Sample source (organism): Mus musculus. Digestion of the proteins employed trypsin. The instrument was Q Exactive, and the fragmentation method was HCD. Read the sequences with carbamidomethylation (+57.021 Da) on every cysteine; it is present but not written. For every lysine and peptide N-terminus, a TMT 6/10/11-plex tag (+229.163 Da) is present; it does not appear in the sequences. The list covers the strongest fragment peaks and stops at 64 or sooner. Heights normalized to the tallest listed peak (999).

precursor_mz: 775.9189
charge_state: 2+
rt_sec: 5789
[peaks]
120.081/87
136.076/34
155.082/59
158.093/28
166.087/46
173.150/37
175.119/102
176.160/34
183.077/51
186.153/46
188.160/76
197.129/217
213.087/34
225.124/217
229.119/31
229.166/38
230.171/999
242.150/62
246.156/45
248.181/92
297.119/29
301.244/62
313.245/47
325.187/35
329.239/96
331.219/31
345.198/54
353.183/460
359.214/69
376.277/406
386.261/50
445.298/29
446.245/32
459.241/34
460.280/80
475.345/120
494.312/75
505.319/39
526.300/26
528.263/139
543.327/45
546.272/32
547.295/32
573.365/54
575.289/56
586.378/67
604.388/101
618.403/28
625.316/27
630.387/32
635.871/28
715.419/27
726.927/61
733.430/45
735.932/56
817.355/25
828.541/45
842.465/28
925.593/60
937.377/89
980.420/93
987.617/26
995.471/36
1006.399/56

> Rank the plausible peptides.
{"DGGS[+79.9663]PPLLEK": "99%"}

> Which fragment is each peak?
230.171: intact tag, 345.198: b1, 376.277: y1, 459.241: b3, 505.319: y2, 528.263: b4-H3PO4, 618.403: y3, 625.316: b5-H3PO4, 726.927: precursor-H3PO4++, 828.541: y5, 925.593: y6